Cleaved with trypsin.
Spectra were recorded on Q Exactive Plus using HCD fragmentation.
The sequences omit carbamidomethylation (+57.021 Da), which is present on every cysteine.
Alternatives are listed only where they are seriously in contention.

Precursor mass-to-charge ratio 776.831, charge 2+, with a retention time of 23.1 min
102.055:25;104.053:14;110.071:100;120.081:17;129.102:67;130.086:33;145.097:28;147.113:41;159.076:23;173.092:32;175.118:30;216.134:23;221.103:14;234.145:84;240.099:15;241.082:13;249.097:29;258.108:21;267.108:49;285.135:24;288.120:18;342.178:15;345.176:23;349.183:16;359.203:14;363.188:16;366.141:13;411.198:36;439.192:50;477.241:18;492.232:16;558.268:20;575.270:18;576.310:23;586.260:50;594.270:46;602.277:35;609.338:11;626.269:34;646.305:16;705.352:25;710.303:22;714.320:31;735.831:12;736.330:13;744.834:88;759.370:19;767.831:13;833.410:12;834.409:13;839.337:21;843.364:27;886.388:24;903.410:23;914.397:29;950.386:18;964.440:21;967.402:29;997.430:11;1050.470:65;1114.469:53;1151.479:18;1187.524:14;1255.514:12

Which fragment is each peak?
147.113,y1
234.145,y2
363.188,y3
492.232,y4
710.303,y6
839.337,y7
967.402,y8
1114.469,y9
626.269,y10(2+)
173.092,b2
439.192,b4
586.260,b5
714.320,b6
843.364,b7
914.397,b8
129.102,y1-H2O
130.086,y1-NH3
216.134,y2-H2O
345.176,y3-H2O
575.270,y5-CH4SO
646.305,y6-CH4SO
903.410,y8-CH4SO
950.386,y8-NH3
1050.470,y9-CH4SO
1187.524,y10-CH4SO
594.270,y10-CH4SO(2+)
997.430,b9-CH4SO
1255.514,b11-CH4SO
145.097,a2
411.198,a4
558.268,a5
744.834,precursor-CH4SO(2+)
767.831,precursor-H2O(2+)
240.099,QE-H2O internal
249.097,EH-H2O internal
258.108,QE internal
267.108,EH internal
285.135,HF internal
102.055,imm E
104.053,imm M
110.071,imm H
120.081,imm F

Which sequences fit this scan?
TAEHFQEAM[+15.9949]EESK - almost certain

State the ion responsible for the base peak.
What appears at m/z 110.071 is imm H, namely the immonium ion of histidine.